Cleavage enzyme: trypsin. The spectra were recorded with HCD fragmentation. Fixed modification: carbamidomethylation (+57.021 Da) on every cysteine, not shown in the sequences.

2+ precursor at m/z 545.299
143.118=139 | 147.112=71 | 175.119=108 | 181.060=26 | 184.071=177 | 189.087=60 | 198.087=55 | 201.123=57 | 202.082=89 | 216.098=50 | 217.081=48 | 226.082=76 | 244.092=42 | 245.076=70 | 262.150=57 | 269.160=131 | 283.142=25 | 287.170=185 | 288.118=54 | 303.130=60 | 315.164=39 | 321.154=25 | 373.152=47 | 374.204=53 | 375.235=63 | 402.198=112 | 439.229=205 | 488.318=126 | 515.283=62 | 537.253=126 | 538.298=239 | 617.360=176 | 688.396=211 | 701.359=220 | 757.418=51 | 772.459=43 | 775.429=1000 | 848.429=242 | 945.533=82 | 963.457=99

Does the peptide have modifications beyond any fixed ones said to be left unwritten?
No, nothing to report.

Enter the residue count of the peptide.
Its length is 11 residues.

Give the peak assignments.
y1 +R (175.12); y2 +S (262.15); y3 +L (375.24); y4 +I (488.32); y5 +E (617.36); y6 +A (688.40); y7 +S (775.43); y9 +GI (945.53); b3 +GSG (202.08); b4 +I (315.16); b5 +S (402.20); y7-H2O (757.42); b3-H2O (184.07); a4 (287.17); a5 (374.20); internal IS (201.12); internal SAE (288.12)

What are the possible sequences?
GSGISAEILSR, 99%
Probably mixed in: QDFYVTYR/2 at m/z 546.26, with b2 (244.09); y3 (439.23); y4 (538.30); y5 (701.36); y6 (848.43); y7 (963.46)